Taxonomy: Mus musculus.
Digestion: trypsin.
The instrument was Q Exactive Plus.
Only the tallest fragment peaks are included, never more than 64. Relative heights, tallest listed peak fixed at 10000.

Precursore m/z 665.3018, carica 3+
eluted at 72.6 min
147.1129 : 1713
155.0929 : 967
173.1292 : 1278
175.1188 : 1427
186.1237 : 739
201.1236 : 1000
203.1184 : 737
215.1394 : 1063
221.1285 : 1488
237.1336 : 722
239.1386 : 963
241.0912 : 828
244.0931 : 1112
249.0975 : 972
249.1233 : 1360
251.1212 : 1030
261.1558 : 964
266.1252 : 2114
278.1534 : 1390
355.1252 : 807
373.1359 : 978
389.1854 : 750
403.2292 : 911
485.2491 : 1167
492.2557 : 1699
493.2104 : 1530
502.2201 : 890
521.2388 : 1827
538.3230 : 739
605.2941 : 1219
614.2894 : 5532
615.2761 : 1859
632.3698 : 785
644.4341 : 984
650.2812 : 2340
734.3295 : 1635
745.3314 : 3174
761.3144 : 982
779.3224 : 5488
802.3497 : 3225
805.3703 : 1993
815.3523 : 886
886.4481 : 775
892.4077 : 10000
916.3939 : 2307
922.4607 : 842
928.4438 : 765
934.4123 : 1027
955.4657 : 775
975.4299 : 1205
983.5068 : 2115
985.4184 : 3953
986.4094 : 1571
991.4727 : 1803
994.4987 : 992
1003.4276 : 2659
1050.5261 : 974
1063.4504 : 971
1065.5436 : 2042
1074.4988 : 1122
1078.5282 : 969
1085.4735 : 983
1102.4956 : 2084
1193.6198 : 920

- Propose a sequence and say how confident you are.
  NRDVEMGNSVIEENEMK (0.99)

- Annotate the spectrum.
  y1 147.1129 | y2 278.1534 | y4 521.2388 | y5 650.2812 | y6 779.3224 | y7 892.4077 | y8 991.4727 | b4 485.2491 | b5 614.2894 | b6 745.3314 | b7 802.3497 | b8 916.3939 | b9 1003.4276 | b9 2+ 502.2201 | b10 1102.4956 | y3-H2O 389.1854 | y6-H2O 761.3144 | b9-H2O 985.4184 | b9-H2O 2+ 493.2104 | b10-NH3 1085.4735 | a9 975.4299 | a10 1074.4988 | EN internal 244.0931 | EEN-H2O internal 355.1252 | EEN internal 373.1359

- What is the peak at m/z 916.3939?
  The peak at m/z 916.3939 is the ion b8, which here means the first 8 residues (NRDVEMGN), charge 1+.

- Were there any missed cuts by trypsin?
  The enzyme failed to cut after R2, giving a count of 1.

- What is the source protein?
  Excitatory amino acid transporter 1 (Slc1a3, P56564), residues 504 to 520.

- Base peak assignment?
  What appears at m/z 892.4077 is y7, namely the last 7 residues (IEENEMK), charge 1+.